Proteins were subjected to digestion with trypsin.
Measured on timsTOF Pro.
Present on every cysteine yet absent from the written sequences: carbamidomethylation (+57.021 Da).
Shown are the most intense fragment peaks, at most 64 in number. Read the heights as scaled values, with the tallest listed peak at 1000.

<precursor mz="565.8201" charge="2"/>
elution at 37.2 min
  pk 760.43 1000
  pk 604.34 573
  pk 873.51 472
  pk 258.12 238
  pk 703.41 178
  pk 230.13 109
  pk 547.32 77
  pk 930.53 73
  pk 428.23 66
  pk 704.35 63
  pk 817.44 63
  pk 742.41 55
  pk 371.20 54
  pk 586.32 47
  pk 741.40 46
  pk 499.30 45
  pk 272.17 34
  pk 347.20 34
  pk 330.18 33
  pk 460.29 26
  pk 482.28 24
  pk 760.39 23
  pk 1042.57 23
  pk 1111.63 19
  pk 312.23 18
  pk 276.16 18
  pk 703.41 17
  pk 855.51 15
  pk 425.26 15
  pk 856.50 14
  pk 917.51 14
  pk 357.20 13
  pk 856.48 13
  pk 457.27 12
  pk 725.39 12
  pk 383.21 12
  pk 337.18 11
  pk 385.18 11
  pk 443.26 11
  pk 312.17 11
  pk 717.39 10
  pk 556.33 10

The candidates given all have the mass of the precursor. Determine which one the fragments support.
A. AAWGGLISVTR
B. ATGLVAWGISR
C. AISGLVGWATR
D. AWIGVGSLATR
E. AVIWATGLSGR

The answer is D. The counts of b and y ions that match are 1 for A, 0 for B, 2 for C, 11 for D and 0 for E.

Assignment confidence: high
Annotation:
230.13: a2+
258.12: b2+
276.16: y2+
330.18: y3-NH3+
347.20: y3+
371.20: b3+
428.23: b4+
443.26: y4-NH3+
460.29: y4+
547.32: y5+
604.34: y6+
703.41: y7+
742.41: y8-H2O+
760.43: y8+
855.51: y9-H2O+
856.48: y9-NH3+
873.51: y9+
1042.57: y10-NH3+
Further peaks fit a co-eluting peptide: VVLIDDSIVR, charge 2, m/z 564.84; its peaks: b3+ 312.23, y6+ 704.35, y7+ 817.44, y8+ 930.53